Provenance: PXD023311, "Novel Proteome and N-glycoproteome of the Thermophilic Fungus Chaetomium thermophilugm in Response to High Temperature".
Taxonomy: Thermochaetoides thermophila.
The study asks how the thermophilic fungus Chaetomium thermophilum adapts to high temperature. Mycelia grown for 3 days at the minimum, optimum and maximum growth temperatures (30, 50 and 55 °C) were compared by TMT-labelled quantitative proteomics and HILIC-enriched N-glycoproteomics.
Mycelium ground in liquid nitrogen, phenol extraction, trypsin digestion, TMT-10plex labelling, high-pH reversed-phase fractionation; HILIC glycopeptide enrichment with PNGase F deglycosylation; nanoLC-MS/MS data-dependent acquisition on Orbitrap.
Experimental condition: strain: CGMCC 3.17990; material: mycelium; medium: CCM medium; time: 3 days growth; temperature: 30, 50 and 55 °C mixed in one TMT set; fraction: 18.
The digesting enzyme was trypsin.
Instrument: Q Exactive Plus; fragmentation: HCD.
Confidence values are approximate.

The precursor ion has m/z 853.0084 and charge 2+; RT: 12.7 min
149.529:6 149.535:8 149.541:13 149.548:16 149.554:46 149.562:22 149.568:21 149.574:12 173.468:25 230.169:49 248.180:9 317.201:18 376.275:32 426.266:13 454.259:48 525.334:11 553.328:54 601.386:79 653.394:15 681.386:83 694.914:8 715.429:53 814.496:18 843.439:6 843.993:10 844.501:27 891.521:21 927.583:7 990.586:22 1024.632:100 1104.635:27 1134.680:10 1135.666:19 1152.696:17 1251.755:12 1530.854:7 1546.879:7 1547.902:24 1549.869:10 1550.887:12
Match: (tmt)-SHVQPLVNPQK(tmt)
Match confidence: very high
PTMs: a TMT 6/10/11-plex tag on the N-terminus and a TMT 6/10/11-plex tag on K11
Molecular formula: C71[13C]8H131N19[15N]2O20
Precursor mass error: -3.9 ppm
Matched intensity: 73%
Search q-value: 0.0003
From protein: Acetolactate synthase (CTHT_0031330, G0S4K5)
Protein's organism: Chaetomium thermophilum
Residues the ladder does not order: P9-Q10
Peak identities:
1024.632 y7
681.386 b4
601.386 y3
553.328 b3
715.429 y4
230.169 cleaved tag
454.259 b2
376.275 y1
1104.635 b8
844.501 prec-NH3^2
990.586 b7
891.521 b6
1135.666 y8-NH3
814.496 y5
317.201 b1
1152.696 y8
653.394 a4
426.266 a2
1251.755 y9
525.334 a3
694.914 y10^2
927.583 y6